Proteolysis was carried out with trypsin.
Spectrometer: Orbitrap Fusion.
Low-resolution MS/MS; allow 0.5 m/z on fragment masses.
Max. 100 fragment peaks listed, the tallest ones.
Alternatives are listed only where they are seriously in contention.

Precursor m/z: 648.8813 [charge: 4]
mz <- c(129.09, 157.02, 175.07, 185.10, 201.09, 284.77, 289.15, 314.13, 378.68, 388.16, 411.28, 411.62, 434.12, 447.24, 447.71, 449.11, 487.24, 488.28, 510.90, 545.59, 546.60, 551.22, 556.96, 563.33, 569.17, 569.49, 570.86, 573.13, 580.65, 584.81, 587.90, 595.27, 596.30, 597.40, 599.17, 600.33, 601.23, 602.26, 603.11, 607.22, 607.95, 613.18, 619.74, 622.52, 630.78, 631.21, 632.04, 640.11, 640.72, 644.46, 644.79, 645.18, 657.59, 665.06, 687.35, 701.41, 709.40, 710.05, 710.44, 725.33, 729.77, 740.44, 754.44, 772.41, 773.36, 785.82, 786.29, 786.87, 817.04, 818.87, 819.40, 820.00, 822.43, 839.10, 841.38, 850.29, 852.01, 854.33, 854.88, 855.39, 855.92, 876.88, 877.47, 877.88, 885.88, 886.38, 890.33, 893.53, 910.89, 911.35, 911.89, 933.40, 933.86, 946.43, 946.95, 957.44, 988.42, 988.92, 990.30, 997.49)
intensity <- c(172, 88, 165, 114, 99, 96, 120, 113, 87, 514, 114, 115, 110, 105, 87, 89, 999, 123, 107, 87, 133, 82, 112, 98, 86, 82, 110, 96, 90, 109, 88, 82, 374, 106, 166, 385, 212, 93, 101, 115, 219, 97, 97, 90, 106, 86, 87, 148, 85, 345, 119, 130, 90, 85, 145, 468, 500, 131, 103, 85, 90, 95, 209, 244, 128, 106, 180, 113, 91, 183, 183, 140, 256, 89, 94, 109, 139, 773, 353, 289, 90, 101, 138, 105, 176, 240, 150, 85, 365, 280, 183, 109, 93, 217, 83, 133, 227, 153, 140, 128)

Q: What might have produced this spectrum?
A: TGKPLVIIAEDIEKEALATLVVNR (prob. 99%)

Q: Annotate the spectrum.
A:
487.24  y4
854.33  b16++
388.16  y3
709.40  b7
701.41  y6
600.33  y5
596.30  b6
910.89  b17++
644.46  parent-H2O++++
822.43  b8
772.41  y7
754.44  b14++ or y7-H2O
818.87  b15++
175.07  y1
773.36  y7 13C
488.28  y4 13C
289.15  y2
597.40  b6 13C
447.24  b9++
157.02  y1-H2O
893.53  b9

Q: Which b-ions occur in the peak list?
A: b6, b7, b8, b9, b15, b16 and b17.

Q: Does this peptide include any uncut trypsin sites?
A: Missed after K14; count 1.